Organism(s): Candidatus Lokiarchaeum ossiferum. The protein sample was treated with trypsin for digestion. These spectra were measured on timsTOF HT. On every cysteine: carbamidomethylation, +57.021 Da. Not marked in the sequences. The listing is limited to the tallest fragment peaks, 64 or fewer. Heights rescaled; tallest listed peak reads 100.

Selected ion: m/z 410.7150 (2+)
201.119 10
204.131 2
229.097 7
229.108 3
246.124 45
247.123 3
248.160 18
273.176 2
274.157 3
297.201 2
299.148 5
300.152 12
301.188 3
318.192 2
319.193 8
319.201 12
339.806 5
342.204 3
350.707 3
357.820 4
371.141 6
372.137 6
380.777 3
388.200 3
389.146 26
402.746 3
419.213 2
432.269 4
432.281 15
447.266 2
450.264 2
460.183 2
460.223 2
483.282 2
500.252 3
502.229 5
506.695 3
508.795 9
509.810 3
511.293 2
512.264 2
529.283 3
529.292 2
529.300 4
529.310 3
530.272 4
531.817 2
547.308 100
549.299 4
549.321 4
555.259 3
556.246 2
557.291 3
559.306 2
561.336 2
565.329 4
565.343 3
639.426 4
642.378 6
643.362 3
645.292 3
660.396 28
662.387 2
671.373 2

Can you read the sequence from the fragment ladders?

The precursor at m/z 410.7150 with charge 2+ has a neutral mass of 819.415 Da.

Starting from water plus a proton (19.018), the y series reads from the C-terminus:
y2 248.160: +229.142 = a gap that could be K + T
y3 319.201: +71.041 = A
y4 432.281: +113.080 = L/I
y5 547.308: +115.027 = D
y6 660.396: +113.088 = L/I
Subtracting the last y ion from MH+: 160.03 = C(+57.02)

b series from the N-terminal end, starting value H+ (1.007):
b 389.146: +388.139 = an unresolved gap
b 502.229: +113.083 = L/I
Spacing between the final b ion and MH+ minus water: 300.18 = an unresolved gap

These steps get as far as CLDLA[229.142 Da], leaving the gaps open. Any L could be I.

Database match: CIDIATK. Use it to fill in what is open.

TK accounts for the 229.142 gap (calc. 229.143).
Calculated mass 819.416 Da; observed 819.415 Da.

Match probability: 99%
Matched peaks:
246.12: a2+
248.16: y2+
274.16: y5++
301.19: y3-H2O+
319.20: y3+
342.20: int(IDI)
371.14: b3-H2O+
389.15: b3+
432.28: y4+
502.23: b4+
529.30: y5-H2O+
530.27: y5-NH3+
547.31: y5+
555.26: b5-H2O+
642.38: y6-H2O+
643.36: y6-NH3+
660.40: y6+